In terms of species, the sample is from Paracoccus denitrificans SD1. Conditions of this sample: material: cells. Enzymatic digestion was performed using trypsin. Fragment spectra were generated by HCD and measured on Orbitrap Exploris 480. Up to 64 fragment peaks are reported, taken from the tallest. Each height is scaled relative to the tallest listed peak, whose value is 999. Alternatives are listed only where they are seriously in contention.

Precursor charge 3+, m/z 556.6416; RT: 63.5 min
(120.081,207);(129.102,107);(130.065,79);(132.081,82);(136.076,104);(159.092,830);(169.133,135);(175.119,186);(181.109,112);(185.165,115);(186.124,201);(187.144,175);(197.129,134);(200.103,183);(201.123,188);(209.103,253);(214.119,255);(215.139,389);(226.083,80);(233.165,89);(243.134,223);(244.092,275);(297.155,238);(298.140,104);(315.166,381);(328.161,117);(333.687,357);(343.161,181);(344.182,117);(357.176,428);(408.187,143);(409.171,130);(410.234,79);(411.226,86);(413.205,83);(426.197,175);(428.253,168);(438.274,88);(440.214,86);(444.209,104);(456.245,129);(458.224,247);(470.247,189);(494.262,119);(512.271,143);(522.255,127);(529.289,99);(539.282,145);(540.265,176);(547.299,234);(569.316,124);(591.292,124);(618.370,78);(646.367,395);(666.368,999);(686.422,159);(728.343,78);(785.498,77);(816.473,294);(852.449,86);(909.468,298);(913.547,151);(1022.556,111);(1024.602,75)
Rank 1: HAPLAGVIGWPVAHSR
Estimated confidence: 99%
Mass error: -1.6 ppm
Intensity explained: 39%
Bond coverage: 9 of 15
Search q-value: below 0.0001
Order taken from the database: H1-A2, P3-G6, A13-S15
Fragment annotation:
(120.081,207) ?;(129.102,107) ?;(130.065,79) ?;(132.081,82) ?;(136.076,104) ?;(159.092,830) imm. W;(169.133,135) ?;(175.119,186) y1;(181.109,112) a2;(185.165,115) ?;(186.124,201) ?;(187.144,175) ?;(197.129,134) ?;(200.103,183) ?;(201.123,188) ?;(209.103,253) b2;(214.119,255) ?;(215.139,389) ?;(226.083,80) ?;(233.165,89) ?;(243.134,223) ?;(244.092,275) ?;(297.155,238) ?;(298.140,104) ?;(315.166,381) ?;(328.161,117) ?;(333.687,357) y6 2+;(343.161,181) ?;(344.182,117) ?;(357.176,428) ?;(408.187,143) ?;(409.171,130) ?;(410.234,79) ?;(411.226,86) ?;(413.205,83) ?;(426.197,175) ?;(428.253,168) ?;(438.274,88) int. PLAGV;(440.214,86) ?;(444.209,104) ?;(456.245,129) ?;(458.224,247) ?;(470.247,189) y4;(494.262,119) ?;(512.271,143) ?;(522.255,127) ?;(529.289,99) b6-H2O;(539.282,145) ?;(540.265,176) ?;(547.299,234) b6;(569.316,124) y5;(591.292,124) ?;(618.370,78) a7;(646.367,395) b7;(666.368,999) y6;(686.422,159) ?;(728.343,78) ?;(785.498,77) ?;(816.473,294) b9;(852.449,86) y7;(909.468,298) y8;(913.547,151) ?;(1022.556,111) y9;(1024.602,75) ?